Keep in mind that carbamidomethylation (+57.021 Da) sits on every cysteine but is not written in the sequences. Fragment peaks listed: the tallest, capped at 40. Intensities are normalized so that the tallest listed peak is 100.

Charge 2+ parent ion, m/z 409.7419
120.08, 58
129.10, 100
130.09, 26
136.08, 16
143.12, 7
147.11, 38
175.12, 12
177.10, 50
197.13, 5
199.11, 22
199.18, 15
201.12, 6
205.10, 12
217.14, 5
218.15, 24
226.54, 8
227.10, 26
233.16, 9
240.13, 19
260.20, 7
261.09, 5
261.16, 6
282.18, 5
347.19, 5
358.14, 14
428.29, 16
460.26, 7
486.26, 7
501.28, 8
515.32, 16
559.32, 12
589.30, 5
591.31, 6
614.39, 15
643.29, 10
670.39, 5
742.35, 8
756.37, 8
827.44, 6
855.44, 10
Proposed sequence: GFVSPLAK [high]
Mods: none; Share of listed intensity explained: 57%; Backbone bonds with an ion: 5 of 7; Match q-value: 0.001; Source protein: D-glycerate permease (Ferpe_1488, H9UDG4); Specificity: one end was not made by the enzyme; Order not fixed by the main ion series: G1-F2, P5-L6
Ion assignments: y1 +K at 147.11 | y2 +A at 218.15 | y4 +PL at 428.29 | y5 +S at 515.32 | y6 +V at 614.39 | b2 +GF at 205.10 | y1-H2O at 129.10 | y1-NH3 at 130.09 | y2-NH3 at 201.12 | a2 at 177.10 | int(PLA) at 282.18 | immonium F at 120.08

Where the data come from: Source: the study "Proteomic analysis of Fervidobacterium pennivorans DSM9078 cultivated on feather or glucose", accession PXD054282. Taxonomy: Fervidobacterium pennivorans DSM 9078. The sample: strain: DSM 9078; genome: CP003260. The proteins had been digested by trypsin. MS instrument: Orbitrap Exploris 480.